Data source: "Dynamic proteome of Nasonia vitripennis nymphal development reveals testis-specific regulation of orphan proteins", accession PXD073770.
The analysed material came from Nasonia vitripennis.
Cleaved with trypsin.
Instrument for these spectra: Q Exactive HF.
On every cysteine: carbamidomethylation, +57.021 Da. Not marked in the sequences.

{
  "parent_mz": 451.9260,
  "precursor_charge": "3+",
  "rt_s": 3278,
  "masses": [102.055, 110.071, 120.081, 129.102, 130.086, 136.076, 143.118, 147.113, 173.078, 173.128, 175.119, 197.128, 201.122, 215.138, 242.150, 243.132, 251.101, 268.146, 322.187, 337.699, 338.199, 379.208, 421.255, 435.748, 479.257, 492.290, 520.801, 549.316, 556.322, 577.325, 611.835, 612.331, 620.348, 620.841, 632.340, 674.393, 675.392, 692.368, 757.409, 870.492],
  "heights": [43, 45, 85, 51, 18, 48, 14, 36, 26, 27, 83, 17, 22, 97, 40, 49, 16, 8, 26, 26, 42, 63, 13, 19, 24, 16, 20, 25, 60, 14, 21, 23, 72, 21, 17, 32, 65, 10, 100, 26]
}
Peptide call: LEAGLLHAQFVR 0.99
Modifications: none | Precursor error: -0.2 ppm | Bond coverage: 10 of 11 | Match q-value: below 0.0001 | Observed mass: 1352.756 Da | Stretches of unproven order: F10-V11
Fragment ions: immonium E 102.055 | immonium H 110.071 | immonium F 120.081 | y1+ 175.119 | a2+ 215.138 | int AGL 242.150 | b2+ 243.132 | int LHA 322.187 | y6++ 379.208 | y3+ 421.255 | y7++ 435.748 | y8++ 492.290 | y9++ 520.801 | y4+ 549.316 | y10++ 556.322 | y11-H2O++ 611.835 | y11-NH3++ 612.331 | y5+ 620.348 | y11++ 620.841 | y6+ 757.409 | y7+ 870.492